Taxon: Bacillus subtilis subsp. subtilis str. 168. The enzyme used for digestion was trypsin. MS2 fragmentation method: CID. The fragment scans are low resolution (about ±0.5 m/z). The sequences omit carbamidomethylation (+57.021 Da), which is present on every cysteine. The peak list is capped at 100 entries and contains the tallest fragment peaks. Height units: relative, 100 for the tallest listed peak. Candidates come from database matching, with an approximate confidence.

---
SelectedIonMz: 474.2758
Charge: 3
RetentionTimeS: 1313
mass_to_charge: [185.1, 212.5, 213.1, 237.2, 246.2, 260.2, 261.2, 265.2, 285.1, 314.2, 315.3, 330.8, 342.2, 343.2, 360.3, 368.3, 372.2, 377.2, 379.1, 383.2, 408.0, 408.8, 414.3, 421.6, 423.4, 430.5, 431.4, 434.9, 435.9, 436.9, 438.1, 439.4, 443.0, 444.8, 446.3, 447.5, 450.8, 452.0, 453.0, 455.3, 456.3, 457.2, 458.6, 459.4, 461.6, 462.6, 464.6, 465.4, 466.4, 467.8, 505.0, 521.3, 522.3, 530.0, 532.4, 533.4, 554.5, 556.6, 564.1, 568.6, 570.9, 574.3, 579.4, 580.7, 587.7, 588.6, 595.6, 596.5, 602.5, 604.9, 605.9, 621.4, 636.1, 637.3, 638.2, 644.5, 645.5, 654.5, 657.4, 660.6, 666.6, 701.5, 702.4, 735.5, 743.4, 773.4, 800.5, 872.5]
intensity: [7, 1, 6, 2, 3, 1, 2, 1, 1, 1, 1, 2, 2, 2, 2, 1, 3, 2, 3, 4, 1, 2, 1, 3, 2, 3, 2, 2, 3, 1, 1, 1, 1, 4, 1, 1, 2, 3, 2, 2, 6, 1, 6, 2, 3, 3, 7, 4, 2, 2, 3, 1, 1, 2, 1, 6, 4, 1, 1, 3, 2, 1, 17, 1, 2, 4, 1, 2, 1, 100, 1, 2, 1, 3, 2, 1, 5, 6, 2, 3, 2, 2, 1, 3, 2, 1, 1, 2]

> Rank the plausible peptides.
LVTVHQPISAEVK, 99%

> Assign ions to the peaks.
y2 (246.2) | y5 (533.4) | y7 (743.4) | y7^2+ (372.2) | y10^2+ (554.5) | y11^2+ (604.9) | y12^2+ (654.5) | b2 (213.1) | b8^2+ (444.8) | b11^2+ (588.6) | b11-H2O^2+ (579.4) | a2 (185.1)

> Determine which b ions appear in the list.
b2, b8 and b11.

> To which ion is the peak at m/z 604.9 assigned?
Peak at m/z 604.9, assigned y11^2+: the last 11 residues (TVHQPISAEVK), charge 2+.

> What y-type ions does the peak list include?
y2, y5, y7, y10, y11 and y12.

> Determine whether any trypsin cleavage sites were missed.
Zero.